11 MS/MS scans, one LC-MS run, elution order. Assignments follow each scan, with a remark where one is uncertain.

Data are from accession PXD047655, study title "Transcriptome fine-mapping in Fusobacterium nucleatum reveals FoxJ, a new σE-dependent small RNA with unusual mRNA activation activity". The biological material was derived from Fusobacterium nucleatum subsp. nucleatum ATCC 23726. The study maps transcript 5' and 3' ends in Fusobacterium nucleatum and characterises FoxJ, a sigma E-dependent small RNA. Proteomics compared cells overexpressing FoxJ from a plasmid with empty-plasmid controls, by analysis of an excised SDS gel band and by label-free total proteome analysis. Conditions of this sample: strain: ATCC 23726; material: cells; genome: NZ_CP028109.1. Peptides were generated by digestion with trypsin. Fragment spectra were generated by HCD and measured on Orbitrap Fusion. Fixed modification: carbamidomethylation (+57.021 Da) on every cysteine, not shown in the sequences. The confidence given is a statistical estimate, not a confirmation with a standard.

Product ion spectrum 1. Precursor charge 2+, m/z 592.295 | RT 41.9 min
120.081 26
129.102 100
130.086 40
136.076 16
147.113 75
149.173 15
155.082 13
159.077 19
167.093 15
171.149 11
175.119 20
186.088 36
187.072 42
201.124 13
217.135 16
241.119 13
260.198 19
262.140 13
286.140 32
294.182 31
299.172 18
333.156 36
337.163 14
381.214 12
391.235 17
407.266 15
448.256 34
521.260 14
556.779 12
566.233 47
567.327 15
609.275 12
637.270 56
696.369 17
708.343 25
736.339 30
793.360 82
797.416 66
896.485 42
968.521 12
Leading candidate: no reliable match

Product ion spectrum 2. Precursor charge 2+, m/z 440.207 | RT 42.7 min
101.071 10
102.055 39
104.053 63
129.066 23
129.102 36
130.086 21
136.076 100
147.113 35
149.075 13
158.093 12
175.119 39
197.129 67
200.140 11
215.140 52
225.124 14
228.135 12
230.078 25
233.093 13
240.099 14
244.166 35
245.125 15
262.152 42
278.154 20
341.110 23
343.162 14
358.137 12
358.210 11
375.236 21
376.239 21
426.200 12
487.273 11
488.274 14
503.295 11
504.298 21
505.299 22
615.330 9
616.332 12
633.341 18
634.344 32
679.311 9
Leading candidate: no reliable match

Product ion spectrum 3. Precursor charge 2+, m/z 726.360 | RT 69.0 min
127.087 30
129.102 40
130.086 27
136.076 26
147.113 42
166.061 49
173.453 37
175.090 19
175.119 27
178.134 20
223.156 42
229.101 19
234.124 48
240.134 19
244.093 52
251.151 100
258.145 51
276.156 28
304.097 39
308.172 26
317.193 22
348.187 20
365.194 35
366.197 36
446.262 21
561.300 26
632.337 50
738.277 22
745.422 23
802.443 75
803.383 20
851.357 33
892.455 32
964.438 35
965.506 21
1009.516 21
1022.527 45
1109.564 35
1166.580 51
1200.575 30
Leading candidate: N(deam)GLGSGYGLASTTPR (95%)
Elemental formula: C61H98N18O23
Assignments: {"y1": 175.119, "y5": 561.300, "y6": 632.337, "y7": 745.422, "y8": 802.443, "y9": 965.506, "y10": 1022.527, "y11": 1109.564, "y12": 1166.580, "a3": 258.145, "immonium Y": 136.076}

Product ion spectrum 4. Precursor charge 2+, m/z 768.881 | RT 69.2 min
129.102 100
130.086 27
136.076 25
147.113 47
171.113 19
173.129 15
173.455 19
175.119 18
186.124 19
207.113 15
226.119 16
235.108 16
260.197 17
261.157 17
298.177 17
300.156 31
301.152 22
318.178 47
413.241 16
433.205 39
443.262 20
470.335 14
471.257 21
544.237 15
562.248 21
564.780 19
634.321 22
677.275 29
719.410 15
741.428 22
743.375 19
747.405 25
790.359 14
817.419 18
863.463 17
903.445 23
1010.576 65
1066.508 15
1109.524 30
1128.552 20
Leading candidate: KGDGLYLIDEN(deam)GNK (98%)
Elemental formula: C66H105N17O25
Assignments: {"y1": 147.113, "y2": 261.157, "y3": 318.178, "y4": 433.205, "y5": 562.248, "y6": 677.275, "y7": 790.359, "y8": 903.445, "y9": 1066.508, "b2": 186.124, "b3": 301.152, "b5": 471.257, "b6": 634.321, "b7": 747.405, "y1-H2O": 129.102, "y1-NH3": 130.086, "y5-H2O": 544.237, "a5": 443.262, "a7": 719.410, "int. GL": 171.113, "immonium Y": 136.076}

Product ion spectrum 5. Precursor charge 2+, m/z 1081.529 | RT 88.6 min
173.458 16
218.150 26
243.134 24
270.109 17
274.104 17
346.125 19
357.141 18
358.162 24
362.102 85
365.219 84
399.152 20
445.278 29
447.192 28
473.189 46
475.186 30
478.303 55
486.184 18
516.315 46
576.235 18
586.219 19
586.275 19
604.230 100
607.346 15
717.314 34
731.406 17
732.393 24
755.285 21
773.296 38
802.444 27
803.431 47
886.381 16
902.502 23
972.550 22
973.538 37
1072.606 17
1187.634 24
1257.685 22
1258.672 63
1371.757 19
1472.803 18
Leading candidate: SGETEDATIADVAVATN(deam)AGQIK (98%)
Elemental formula: C89H148N24O38
Assignments: {"y4": 445.278, "y5": 516.315, "y7": 732.393, "y8": 803.431, "y9": 902.502, "y10": 973.538, "y11": 1072.606, "y12": 1187.634, "y13": 1258.672, "y14": 1371.757, "y15": 1472.803, "b3": 274.104, "b4-H2O": 357.141, "b5-H2O": 486.184, "b8-H2O": 773.296, "b9-H2O": 886.381, "int. TED": 346.125}

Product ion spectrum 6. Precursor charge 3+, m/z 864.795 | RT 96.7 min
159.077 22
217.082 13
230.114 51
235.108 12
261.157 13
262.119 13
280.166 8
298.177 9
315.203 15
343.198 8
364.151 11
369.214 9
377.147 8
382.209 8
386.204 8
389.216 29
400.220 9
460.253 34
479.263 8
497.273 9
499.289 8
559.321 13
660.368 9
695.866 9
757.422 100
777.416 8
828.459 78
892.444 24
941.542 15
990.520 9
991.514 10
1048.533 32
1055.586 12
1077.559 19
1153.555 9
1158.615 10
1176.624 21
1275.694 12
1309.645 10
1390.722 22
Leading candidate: TGAIGVYAK(me)DSVVDFNIAPTVAGANK (75%); else TGAIGVYAKD(me)SVVDFNIAPTVAGANK (10%)
Assignments (best match): {"y2": 261.157, "y4": 389.216, "y5": 460.253, "y6": 559.321, "y6^2+": 280.166, "y7": 660.368, "y8": 757.422, "y9": 828.459, "y10": 941.542, "y11": 1055.586, "b2": 159.077, "b3": 230.114, "b4": 343.198, "b5": 400.220, "b6": 499.289, "b10": 990.520, "b11": 1077.559, "b12": 1176.624, "b13": 1275.694, "b14": 1390.722, "b14^2+": 695.866, "b5-H2O": 382.209, "b12-H2O": 1158.615, "a4": 315.203, "int. YA": 235.108, "int. FN": 262.119, "int. PTV": 298.177, "int. APTV": 369.214, "int. DFN": 377.147, "int. PTVAGA": 497.273}

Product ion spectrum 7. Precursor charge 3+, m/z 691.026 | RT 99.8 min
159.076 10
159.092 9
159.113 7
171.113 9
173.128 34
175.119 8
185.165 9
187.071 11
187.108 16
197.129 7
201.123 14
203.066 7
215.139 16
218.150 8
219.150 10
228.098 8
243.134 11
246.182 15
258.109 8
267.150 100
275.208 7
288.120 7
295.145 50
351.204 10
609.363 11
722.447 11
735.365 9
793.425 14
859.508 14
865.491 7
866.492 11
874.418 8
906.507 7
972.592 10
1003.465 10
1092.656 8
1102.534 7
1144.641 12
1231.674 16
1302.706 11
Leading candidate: FFVSTGEASGDLHLSYLVK isolated at M+1 (99%)
Elemental formula: C96H144N22O29
Assignments: {"y2": 246.182, "y5": 609.363, "y6": 722.447, "y7": 859.508, "y8": 972.592, "y10": 1144.641, "y11": 1231.674, "y12": 1302.706, "b2": 295.145, "a2": 267.150, "int. TG": 159.076, "int. VS-CO": 159.113, "int. LS-CO": 173.128, "int. GE": 187.071, "int. VS": 187.108, "int. LS": 201.123, "int. GEA": 258.109, "int. TGE": 288.120}

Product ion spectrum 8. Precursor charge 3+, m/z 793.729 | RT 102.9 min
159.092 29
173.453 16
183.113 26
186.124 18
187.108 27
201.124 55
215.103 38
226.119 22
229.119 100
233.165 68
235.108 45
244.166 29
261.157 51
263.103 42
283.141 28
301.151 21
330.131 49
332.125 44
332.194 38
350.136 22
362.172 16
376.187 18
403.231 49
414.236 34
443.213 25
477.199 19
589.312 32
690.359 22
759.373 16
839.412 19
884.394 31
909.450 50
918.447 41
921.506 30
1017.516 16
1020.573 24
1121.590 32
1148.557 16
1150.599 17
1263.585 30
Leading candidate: IDVDFIN(deam)GKIDMVNNTWAANK (80%); else IDVDFINGKIDMVNNTWAANK isolated at M+1 (10%)
Assignments (best match): {"y2": 261.157, "y3": 332.194, "y4": 403.231, "y5": 589.312, "y6": 690.359, "y8": 918.447, "y9": 1017.516, "y10": 1148.557, "y11": 1263.585, "b2": 229.119, "b4": 443.213, "a2": 201.124, "int. N(deam)GK": 301.151, "int. DVD": 330.131, "int. VDF": 362.172, "int. DFI": 376.187, "int. IN(deam)GK": 414.236, "int. DVDF": 477.199, "immonium W": 159.092}

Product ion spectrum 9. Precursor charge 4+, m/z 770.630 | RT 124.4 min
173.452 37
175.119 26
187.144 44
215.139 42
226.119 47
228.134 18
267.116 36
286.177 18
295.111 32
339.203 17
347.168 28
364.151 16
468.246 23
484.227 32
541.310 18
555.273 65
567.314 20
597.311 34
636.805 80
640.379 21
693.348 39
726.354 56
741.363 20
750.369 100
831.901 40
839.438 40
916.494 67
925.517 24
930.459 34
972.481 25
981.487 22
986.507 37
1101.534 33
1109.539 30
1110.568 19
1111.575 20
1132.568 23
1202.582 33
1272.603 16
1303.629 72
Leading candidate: HPERPYTLDYINYITTDFIELHGDR isolated at M+1 (99%)
Elemental formula: C140H204N36O43
Assignments: {"y1": 175.119, "y3": 347.168, "y4": 484.227, "y5": 597.311, "y6": 726.354, "y7": 839.438, "y8": 986.507, "y9": 1101.534, "y10": 1202.582, "y11": 1303.629, "b9": 1109.539, "b9^2+": 555.273, "b10": 1272.603, "b10^2+": 636.805, "b11^2+": 693.348, "b12^2+": 750.369, "b13^2+": 831.901, "b23^3+": 930.459, "b12-H2O^2+": 741.363, "int. TL-CO": 187.144, "int. TL": 215.139, "int. IN": 228.134, "int. TDF": 364.151}

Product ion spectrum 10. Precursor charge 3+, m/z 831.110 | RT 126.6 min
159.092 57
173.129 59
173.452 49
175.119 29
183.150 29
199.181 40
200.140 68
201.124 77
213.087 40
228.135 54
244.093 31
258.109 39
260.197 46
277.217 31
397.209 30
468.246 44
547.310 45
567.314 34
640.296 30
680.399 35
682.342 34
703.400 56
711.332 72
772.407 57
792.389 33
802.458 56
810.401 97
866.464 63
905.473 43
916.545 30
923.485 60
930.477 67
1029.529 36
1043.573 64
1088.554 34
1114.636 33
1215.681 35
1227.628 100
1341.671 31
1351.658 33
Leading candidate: QDPDIAAVLIINPTYYGVATDIK isolated at M+1 (99%)
Elemental formula: C114H180N26O36
Assignments: {"y2": 260.197, "y5": 547.310, "y7": 703.400, "y8": 866.464, "y9": 1029.529, "y11": 1227.628, "y12": 1341.671, "b2": 244.093, "b6": 640.296, "b7": 711.332, "b8": 810.401, "b9": 923.485, "b8-H2O": 792.389, "b9-H2O": 905.473, "int. GVA": 228.135, "int. PDIA": 397.209, "int. PDIAA": 468.246, "int. PDIAAV": 567.314}

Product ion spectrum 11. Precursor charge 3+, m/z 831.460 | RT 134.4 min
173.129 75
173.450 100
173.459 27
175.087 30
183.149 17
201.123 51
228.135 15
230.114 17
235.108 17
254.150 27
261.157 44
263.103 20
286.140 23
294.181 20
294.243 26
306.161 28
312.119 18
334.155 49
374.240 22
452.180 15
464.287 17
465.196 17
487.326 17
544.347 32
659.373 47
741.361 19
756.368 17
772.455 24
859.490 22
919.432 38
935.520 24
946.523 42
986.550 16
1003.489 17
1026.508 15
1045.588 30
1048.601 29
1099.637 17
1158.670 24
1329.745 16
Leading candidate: SISPLSMYALASILVSSLN(deam)GLINK (90%)
Elemental formula: C112H190N26O35S
Assignments: {"y2": 261.157, "y3": 374.240, "y4": 487.326, "y5": 544.347, "y6": 659.373, "y7": 772.455, "y8": 859.490, "y9": 946.523, "y10": 1045.588, "y11": 1158.670, "b2": 201.123, "a2": 173.129, "int. LN(deam)G": 286.140}